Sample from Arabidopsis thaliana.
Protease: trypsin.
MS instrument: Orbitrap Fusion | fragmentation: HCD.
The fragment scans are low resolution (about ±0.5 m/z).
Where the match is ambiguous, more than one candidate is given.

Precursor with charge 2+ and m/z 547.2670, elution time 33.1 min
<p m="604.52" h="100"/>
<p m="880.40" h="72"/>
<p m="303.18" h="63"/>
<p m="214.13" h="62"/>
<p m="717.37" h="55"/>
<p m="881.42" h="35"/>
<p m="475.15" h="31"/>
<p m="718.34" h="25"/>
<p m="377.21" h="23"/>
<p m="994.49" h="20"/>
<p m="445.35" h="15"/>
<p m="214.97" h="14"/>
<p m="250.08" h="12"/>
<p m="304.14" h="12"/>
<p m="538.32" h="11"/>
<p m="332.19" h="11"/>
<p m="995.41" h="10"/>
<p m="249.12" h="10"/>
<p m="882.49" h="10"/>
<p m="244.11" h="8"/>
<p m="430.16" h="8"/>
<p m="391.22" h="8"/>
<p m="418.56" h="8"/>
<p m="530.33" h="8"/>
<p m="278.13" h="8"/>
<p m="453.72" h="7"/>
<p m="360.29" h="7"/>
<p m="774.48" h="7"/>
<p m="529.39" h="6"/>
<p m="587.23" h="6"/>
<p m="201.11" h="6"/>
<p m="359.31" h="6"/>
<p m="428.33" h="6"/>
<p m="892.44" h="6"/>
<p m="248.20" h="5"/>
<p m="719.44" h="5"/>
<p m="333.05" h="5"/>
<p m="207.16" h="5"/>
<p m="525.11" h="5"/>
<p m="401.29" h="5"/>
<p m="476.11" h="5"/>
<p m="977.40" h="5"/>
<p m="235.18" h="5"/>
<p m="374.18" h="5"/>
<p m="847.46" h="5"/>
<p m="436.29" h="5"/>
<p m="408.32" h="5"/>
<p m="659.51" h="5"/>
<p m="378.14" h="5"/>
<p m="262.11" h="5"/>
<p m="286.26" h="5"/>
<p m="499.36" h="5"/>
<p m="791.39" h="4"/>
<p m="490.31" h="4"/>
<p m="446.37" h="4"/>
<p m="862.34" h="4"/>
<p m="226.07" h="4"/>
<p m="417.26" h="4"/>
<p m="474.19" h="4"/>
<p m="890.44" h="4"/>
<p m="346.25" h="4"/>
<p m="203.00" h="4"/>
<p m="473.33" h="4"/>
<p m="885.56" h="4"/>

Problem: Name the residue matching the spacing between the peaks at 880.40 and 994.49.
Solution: gap=114.09; residue=asparagine (N); residue mass=114.04

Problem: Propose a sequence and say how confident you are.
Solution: VNYLEGDQR, probability 0.99

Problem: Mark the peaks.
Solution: 214.13 -> b2, 286.26 -> y2-NH3, 303.18 -> y2, 360.29 -> b3-NH3, 377.21 -> b3, 378.14 -> b3 13C, 473.33 -> b4-NH3, 475.15 -> y4, 476.11 -> y4 13C, 490.31 -> b4, 538.32 -> precursor-H2O++, 587.23 -> y5-NH3, 604.52 -> y5, 717.37 -> y6, 718.34 -> y6 13C, 791.39 -> b7, 862.34 -> y7-H2O, 880.40 -> y7, 881.42 -> y7 13C, 977.40 -> y8-NH3, 994.49 -> y8, 995.41 -> y8 13C

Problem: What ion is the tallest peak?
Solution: m/z 604.52 is y5: the last 5 residues (EGDQR), charge 1+.